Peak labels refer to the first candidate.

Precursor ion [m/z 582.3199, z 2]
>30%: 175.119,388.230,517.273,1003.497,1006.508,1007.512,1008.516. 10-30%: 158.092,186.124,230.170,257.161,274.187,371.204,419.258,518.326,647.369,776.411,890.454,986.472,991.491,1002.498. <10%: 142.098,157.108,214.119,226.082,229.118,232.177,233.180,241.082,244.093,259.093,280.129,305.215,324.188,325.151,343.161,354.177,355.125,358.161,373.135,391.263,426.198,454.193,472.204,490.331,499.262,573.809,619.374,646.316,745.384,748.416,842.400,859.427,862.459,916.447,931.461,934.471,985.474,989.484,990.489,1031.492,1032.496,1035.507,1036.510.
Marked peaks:
- y1-H2O, 157.108
- y1-NH3, 158.092
- y1, 175.119
- internal-NV-CO, 186.124
- internal-NV, 214.119
- internal-EN-H2O, 226.082
- internal-VE, 229.118
- internal-EE-H2O, 241.082
- internal-EN, 244.093
- y2-NH3, 257.161
- internal-EE, 259.093
- y2, 274.187
- whole tag, 305.215
- internal-ENV-H2O, 325.151
- internal-ENV, 343.161
- internal-EEN-H2O, 355.125
- internal-VEE, 358.161
- y3-NH3, 371.204
- internal-EEN, 373.135
- y3, 388.230
- a1, 391.263
- b1, 419.258
- internal-VEEN, 472.204
- a2, 490.331
- y4-H2O, 499.262
- y4, 517.273
- b2, 518.326
- p-NH3^2+, 573.809
- a3, 619.374
- y5, 646.316
- b3, 647.369
- y6, 745.384
- a4, 748.416
- b4, 776.411
- a5, 862.459
- b5, 890.454
Possible sequences:
  (tmtpro)-NVEENVR [0.99]
Formula: C42[13C]7H83N13[15N]2O17
Error: -1.2 ppm
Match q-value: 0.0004
Residues the ladder does not order: none

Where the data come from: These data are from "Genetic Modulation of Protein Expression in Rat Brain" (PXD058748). The sample was prepared from Rattus norvegicus. The sample: material: whole brain. The peptides come from proteins digested with trypsin. The instrument in this experiment was Orbitrap Fusion; ions were fragmented by HCD.